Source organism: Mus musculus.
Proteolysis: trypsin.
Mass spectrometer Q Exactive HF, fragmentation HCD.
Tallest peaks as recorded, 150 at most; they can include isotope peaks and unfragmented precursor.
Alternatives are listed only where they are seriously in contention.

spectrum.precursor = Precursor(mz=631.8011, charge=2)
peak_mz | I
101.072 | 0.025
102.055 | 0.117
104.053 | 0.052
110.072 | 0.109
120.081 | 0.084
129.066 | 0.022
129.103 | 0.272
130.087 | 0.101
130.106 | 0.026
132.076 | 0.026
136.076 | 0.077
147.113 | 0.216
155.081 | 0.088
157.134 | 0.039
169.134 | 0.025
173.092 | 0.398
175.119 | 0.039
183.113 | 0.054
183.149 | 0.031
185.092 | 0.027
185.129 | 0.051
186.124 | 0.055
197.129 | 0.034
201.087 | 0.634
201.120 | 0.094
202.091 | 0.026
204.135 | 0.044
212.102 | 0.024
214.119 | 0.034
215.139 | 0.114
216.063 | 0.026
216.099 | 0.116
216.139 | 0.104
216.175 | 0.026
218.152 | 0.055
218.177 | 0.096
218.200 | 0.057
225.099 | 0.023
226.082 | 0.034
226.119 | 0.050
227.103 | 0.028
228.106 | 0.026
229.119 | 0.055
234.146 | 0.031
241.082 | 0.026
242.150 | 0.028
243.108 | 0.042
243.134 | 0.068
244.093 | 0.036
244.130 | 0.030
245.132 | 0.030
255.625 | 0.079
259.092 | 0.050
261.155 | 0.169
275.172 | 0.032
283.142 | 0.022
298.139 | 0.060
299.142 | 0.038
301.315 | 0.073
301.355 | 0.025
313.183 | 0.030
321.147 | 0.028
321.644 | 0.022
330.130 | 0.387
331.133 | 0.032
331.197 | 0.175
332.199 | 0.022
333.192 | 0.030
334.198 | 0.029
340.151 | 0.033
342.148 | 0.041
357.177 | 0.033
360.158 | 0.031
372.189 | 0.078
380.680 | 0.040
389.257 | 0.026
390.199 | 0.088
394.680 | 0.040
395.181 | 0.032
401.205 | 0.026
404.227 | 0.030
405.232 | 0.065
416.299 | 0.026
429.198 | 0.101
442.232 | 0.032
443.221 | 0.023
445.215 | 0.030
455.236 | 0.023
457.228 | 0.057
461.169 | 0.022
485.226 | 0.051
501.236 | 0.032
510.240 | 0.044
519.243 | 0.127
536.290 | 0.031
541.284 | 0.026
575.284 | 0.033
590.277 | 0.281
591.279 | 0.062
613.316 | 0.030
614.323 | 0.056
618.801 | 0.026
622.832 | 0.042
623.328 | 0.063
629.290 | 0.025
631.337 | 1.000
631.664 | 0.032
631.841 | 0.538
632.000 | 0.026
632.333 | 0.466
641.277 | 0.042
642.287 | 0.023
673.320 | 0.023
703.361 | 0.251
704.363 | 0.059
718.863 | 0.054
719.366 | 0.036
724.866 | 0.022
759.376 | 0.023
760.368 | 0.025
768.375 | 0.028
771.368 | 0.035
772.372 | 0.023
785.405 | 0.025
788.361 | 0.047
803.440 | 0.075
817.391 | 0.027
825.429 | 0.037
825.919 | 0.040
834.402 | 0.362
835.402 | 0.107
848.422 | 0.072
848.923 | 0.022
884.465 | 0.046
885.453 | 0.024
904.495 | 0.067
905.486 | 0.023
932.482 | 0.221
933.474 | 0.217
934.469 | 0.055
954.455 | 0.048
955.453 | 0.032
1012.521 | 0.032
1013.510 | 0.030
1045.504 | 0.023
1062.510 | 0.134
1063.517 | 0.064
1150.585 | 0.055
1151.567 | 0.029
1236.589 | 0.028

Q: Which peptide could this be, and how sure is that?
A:
* AEEVMLAEENK	confident, 99%

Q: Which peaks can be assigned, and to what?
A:
immonium E 102.055
immonium M 104.053
y1-H2O 129.103
y1-NH3 130.087
y1-H2O+i 130.106
y1 147.113
int LA-CO 157.134
a2 173.092
int LA 185.129
b2 201.087
b2+i 202.091
int EN-CO 216.099
int EN-H2O 226.082
int EV 229.119
int EE-H2O 241.082
int EN 244.093
y2-NH3 244.130
int ML 245.132
int EE 259.092
y2 261.155
b3 330.130
b3+i 331.133
int EVM-H2O 342.148
int EVM 360.158
y3-H2O 372.189
y3 390.199
a4 401.205
b4 429.198
y4 519.243
y5 590.277
y5+i 591.279
b6 673.320
y6 703.361
y6+i 704.363
y7 834.402
y7+i 835.402
y8 933.474
y8+i 934.469
y9 1062.510
y9+i 1063.517

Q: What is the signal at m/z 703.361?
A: The ion at m/z 703.361 is y6, corresponding to the last 6 residues (LAEENK), charge 1+.

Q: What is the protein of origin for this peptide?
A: Voltage-dependent R-type calcium channel subunit alpha-1E (Cacna1e, Q61290), residues 391 to 401.

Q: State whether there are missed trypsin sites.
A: It has none.

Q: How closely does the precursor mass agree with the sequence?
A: The theoretical value, m/z 631.8003, yields a relative error of +1.3 ppm.